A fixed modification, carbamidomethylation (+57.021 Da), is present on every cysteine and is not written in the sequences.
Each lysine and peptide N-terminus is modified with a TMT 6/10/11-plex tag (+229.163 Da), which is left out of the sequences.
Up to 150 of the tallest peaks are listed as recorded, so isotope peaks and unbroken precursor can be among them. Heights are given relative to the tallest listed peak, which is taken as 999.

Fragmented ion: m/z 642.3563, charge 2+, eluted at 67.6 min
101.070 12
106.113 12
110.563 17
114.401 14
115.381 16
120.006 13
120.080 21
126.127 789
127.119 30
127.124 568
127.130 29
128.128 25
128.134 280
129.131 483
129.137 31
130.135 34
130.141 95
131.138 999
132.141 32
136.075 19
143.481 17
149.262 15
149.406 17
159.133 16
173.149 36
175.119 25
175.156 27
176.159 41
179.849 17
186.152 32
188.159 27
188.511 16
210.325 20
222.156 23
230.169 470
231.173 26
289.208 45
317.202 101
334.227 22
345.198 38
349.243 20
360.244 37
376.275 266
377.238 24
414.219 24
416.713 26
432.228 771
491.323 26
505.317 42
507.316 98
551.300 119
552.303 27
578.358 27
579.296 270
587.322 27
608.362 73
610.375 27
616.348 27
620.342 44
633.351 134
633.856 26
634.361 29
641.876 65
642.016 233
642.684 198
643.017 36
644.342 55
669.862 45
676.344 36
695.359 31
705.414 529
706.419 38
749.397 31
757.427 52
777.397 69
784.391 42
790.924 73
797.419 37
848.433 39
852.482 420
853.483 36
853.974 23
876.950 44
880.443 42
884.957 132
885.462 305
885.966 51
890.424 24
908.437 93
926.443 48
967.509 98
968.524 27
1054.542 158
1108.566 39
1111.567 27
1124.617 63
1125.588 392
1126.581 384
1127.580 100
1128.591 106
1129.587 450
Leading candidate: SDFPTMK - confident, 99%
Error: -1.3 ppm
Matched intensity: 64%
Bonds covered: 6 of 6
Protein: Lactoylglutathione lyase (GLO1, A0ABI7ZTF7)
Residues: 61-67
Taxon: Felis catus
Observed mass: 1282.698 Da
Annotation:
120.08  imm. F
126.13  reporter ion
127.12  reporter ion
127.12  reporter ion
127.13  reporter ion
128.13  reporter ion
128.13  reporter ion
129.13  reporter ion
129.14  reporter ion
130.14  reporter ion
130.14  reporter ion
131.14  reporter ion
132.14  reporter ion 13C
230.17  whole tag
231.17  whole tag 13C
289.21  a1+
317.20  b1+
376.28  y1+
414.22  b2-H2O+
432.23  b2+
507.32  y2+
551.30  a3+
552.30  a3+ 13C
579.30  b3+
608.36  y3+
633.35  precursor-H2O++
633.86  precursor-H2O++ 13C
634.36  precursor-H2O++ 13C2
676.34  b4+
705.41  y4+
706.42  y4+ 13C
749.40  a5+
777.40  b5+
852.48  y5+
853.48  y5+ 13C
880.44  a6+
890.42  b6-H2O+
908.44  b6+
967.51  y6+

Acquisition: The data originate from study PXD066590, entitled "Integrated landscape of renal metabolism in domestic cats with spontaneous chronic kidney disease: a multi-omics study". The sample was sourced from Felis catus. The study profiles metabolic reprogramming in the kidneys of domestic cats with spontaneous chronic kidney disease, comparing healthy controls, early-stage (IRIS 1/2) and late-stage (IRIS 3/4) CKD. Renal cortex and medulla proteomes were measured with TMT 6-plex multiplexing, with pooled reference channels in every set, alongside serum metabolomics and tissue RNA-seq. Experimental condition: material: kidney cortex. Proteolytic enzyme: trypsin. Tandem mass spectra were obtained on Orbitrap Fusion Lumos.